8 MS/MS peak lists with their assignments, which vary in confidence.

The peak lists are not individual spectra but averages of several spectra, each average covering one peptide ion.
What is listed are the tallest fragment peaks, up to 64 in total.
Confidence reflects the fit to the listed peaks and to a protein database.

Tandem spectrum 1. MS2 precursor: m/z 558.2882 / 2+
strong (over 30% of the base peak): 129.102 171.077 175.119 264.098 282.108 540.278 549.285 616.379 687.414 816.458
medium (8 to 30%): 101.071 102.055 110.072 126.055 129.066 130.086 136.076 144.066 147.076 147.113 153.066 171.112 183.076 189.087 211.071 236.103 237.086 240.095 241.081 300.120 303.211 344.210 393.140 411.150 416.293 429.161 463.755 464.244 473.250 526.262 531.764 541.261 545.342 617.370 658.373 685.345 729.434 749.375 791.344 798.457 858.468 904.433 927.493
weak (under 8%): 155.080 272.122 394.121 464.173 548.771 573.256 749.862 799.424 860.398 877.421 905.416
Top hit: (ac)-EQEAAELKR, 99%
Calculated mass: 1114.5619 Da
From protein: Translation initiation factor IF-2 (infB, P0A705)
Fragment annotation: 816.458 -> y7, 687.414 -> y6, 175.119 -> y1, 616.379 -> y5, 549.285 -> parent-H2O++, 282.108 -> b2-H2O, 545.342 -> y4, 300.120 -> b2, 416.293 -> y3, 464.244 -> y8-NH3++, 144.066 -> a1, 102.055 -> immonium E, 463.755 -> y8-H2O++, 927.493 -> y8-NH3, 798.457 -> y7-H2O, 303.211 -> y2, 411.150 -> b3-H2O, 429.161 -> b3, 344.210 -> y6++, 101.071 -> immonium Q, 272.122 -> a2, 799.424 -> y7-NH3

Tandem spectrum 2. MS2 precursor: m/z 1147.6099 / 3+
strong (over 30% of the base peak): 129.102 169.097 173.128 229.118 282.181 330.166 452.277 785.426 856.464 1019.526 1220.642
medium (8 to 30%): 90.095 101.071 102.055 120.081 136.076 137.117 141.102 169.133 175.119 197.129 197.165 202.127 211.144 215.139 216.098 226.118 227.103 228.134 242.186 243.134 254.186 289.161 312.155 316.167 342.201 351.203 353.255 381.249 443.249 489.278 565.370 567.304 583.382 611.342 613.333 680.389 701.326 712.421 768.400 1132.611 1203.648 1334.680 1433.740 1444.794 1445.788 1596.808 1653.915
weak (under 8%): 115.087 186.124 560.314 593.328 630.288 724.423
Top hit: KDLIK(+8)IENTFLSEDQVDQLALYAPQATVNR, 90%
Calculated mass: 3439.8078 Da
From protein: Aspartate carbamoyltransferase regulatory chain (pyrI, P0A7F3)
Fragment annotation: 785.426 -> y7, 330.166 -> internal-LSE, 856.464 -> y8, 1019.526 -> y9, 120.081 -> immonium F, 136.076 -> immonium Y, 342.201 -> internal-DLI, 175.119 -> y1, 1132.611 -> y10, 1203.648 -> y11, 1445.788 -> y13 iso1, 1444.794 -> y13, 312.155 -> internal-LSE-H2O, 226.118 -> b2-H2O, 101.071 -> immonium Q, 489.278 -> y4, 289.161 -> y2, 227.103 -> b2-NH3, 768.400 -> y7-NH3, 102.055 -> immonium E, 560.314 -> y5, 593.328 -> y11-H2O++

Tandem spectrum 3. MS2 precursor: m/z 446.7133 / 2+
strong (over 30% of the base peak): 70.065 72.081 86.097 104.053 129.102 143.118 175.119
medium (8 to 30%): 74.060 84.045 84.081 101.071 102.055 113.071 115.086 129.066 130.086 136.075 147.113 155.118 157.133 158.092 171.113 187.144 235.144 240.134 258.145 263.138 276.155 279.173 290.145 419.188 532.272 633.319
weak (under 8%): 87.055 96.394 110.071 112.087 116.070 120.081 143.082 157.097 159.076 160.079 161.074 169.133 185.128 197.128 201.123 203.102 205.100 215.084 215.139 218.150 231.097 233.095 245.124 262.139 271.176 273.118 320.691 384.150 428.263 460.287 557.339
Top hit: AGMTIEDR, 99%
Calculated mass: 891.4120 Da
Fragment annotation: 104.053 -> immonium M, 86.097 -> immonium L/I, 175.119 -> y1, 633.319 -> y5, 290.145 -> y2, 419.188 -> y3, 532.272 -> y4, 158.092 -> y1-NH3, 84.045 -> immonium E-H2O, 101.071 -> a2, 74.060 -> immonium T, 129.066 -> b2, 102.055 -> immonium E, 112.087 -> immonium R-NH3, 273.118 -> y2-NH3

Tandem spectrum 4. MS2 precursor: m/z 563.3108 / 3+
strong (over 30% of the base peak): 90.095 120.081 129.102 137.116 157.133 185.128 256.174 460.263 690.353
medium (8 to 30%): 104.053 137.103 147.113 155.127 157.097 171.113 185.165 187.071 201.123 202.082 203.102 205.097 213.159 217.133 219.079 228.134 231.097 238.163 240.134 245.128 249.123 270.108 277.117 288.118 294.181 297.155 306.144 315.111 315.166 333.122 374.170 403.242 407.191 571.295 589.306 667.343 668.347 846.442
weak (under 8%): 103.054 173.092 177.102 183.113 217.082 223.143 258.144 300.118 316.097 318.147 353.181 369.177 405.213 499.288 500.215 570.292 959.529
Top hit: ALLNSMVIGVTEGFTK(+8), 99%
Calculated mass: 1686.9106 Da
From protein: Large ribosomal subunit protein uL6 (rplF, P0AG55)
Fragment annotation: 157.133 -> a2, 460.263 -> y4, 256.174 -> y2, 129.102 -> internal-GV-CO, 690.353 -> y6, 137.116 -> y1-H2O, 185.128 -> b2, 846.442 -> y8, 185.165 -> internal-VI-CO, 288.118 -> internal-TEG, 155.127 -> y1, 104.053 -> immonium M, 231.097 -> internal-TE, 333.122 -> internal-NSM, 213.159 -> internal-VI, 589.306 -> y5, 315.166 -> internal-LNS, 297.155 -> internal-LNS-H2O, 238.163 -> y2-H2O, 228.134 -> internal-LN, 202.082 -> internal-NS, 403.242 -> y3, 203.102 -> internal-TE-CO, 171.113 -> internal-IG, 571.295 -> y5-H2O, 219.079 -> internal-SM, 249.123 -> internal-FT, 270.108 -> internal-TEG-H2O, 306.144 -> internal-GFT, 315.111 -> internal-NSM-H2O, 187.071 -> internal-EG, 240.134 -> internal-GVT-H2O, 201.123 -> internal-VT, 157.097 -> internal-GV, 205.097 -> internal-GF, 177.102 -> internal-GF-CO, 183.113 -> internal-VT-H2O, 258.144 -> internal-GVT, 959.529 -> y9, 499.288 -> b5, 318.147 -> internal-SMV

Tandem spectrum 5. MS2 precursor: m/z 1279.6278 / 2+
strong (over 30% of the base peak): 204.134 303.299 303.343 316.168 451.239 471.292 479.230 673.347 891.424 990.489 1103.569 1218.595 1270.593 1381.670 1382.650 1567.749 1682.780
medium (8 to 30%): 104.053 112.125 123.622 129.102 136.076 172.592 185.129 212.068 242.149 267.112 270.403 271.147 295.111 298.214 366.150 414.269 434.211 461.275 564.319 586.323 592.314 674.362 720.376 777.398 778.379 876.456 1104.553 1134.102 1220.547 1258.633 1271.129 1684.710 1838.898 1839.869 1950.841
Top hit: LAMYIQGVDSVYDLVW(diox)SDGPLGK, 99%
Calculated mass: 2557.2410 Da
From protein: Glycine--tRNA ligase alpha subunit (glyQ, P00960)
Fragment annotation: 479.230 -> b4, 891.424 -> y8, 1381.670 -> y12, 471.292 -> y5, 316.168 -> b3, 451.239 -> a4, 1682.780 -> y15, 990.489 -> y9, 673.347 -> y7, 1567.749 -> y14, 204.134 -> y2, 1270.593 -> parent-H2O++, 1218.595 -> y11, 1103.569 -> y10, 136.076 -> immonium Y, 242.149 -> internal-IQ, 185.129 -> b2, 564.319 -> a5, 1271.129 -> parent-NH3++, 586.323 -> y6, 366.150 -> internal-AMY, 295.111 -> internal-MY, 592.314 -> b5, 1838.898 -> y17, 876.456 -> b8, 104.053 -> immonium M, 720.376 -> b6, 674.362 -> y7 iso1, 267.112 -> internal-MY-CO, 414.269 -> y4, 129.102 -> y1-H2O, 777.398 -> b7

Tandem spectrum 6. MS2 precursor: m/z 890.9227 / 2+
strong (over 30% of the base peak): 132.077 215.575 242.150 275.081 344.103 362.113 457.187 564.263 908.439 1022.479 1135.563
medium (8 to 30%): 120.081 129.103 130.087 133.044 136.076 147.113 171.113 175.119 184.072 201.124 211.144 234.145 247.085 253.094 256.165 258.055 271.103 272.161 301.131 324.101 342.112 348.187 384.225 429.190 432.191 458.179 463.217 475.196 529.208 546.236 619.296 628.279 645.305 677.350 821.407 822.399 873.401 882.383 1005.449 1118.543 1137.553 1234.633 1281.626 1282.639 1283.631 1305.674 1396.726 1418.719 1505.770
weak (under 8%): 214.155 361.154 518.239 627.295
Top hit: NC(cam)SLAVLN(deam)SGSLTDNSK, 99%
Calculated mass: 1779.8309 Da
From protein: Pyrimidine/purine nucleotide 5'-monophosphate nucleosidase (ppnN, P0ADR8)
Fragment annotation: 275.081 -> b2, 344.103 -> b3-H2O, 457.187 -> b4-H2O, 362.113 -> b3, 908.439 -> y9, 564.263 -> y5, 546.236 -> b5, 133.044 -> immonium C(cam), 234.145 -> y2, 348.187 -> y3, 821.407 -> y8, 129.103 -> y1-H2O, 463.217 -> y4, 645.305 -> b6, 258.055 -> b2-NH3, 529.208 -> b5-NH3, 147.113 -> y1, 458.179 -> b4-NH3, 475.196 -> b4, 1118.543 -> y11-H2O, 873.401 -> b8, 201.124 -> internal-SL, 1005.449 -> y10-H2O, 272.161 -> internal-SLA, 247.085 -> a2, 432.191 -> internal-C(cam)SLA, 130.087 -> y1-NH3, 677.350 -> y6, 822.399 -> y8 iso1, 628.279 -> b6-NH3, 171.113 -> internal-AV, 361.154 -> internal-C(cam)SL, 518.239 -> a5, 627.295 -> b6-H2O

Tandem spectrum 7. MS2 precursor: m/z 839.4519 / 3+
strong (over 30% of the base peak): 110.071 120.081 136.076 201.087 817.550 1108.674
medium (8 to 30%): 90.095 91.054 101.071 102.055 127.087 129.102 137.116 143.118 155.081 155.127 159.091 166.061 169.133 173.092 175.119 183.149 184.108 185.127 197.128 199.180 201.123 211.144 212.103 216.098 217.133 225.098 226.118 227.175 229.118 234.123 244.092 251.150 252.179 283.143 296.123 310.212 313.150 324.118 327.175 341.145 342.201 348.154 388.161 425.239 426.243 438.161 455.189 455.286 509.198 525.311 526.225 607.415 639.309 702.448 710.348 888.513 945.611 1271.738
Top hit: VMNMQAK(me2+8)AEFYSEVLTIVVDGK(+8), 60%
Fragment annotation: 120.081 -> immonium F, 136.076 -> immonium Y, 137.116 -> y1-H2O, 155.081 -> y3-H2O++, 102.055 -> immonium E, 426.243 -> y4, 327.175 -> y3, 525.311 -> y5, 155.127 -> y1, 710.348 -> b12-NH3++, 101.071 -> immonium Q, 342.201 -> internal-EVL, 348.154 -> internal-AEF

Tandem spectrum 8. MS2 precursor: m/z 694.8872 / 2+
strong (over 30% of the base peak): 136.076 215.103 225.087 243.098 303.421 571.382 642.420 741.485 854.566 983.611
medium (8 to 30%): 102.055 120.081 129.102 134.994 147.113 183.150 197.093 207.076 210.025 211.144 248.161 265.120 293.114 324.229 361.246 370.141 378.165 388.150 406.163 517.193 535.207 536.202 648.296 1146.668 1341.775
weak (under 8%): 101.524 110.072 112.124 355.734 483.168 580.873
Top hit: (prop)-DAYELVAPILTK, 99%
Calculated mass: 1387.7599 Da
Fragment annotation: 243.098 -> b2, 741.485 -> y7, 642.420 -> y6, 571.382 -> y5, 136.076 -> immonium Y, 983.611 -> y9, 854.566 -> y8, 215.103 -> a2, 225.087 -> b2-H2O, 406.163 -> b3, 535.207 -> b4, 293.114 -> internal-YE, 1146.668 -> y10, 388.150 -> b3-H2O, 517.193 -> b4-H2O, 102.055 -> immonium E, 361.246 -> y3, 147.113 -> y1, 129.102 -> y1-H2O, 648.296 -> b5, 183.150 -> internal-PI-CO, 378.165 -> a3, 248.161 -> y2, 324.229 -> internal-PIL, 265.120 -> internal-YE-CO, 536.202 -> b4 iso1, 211.144 -> internal-PI

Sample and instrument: The sample analysed here came from Escherichia coli. The data were collected using HCD fragmentation.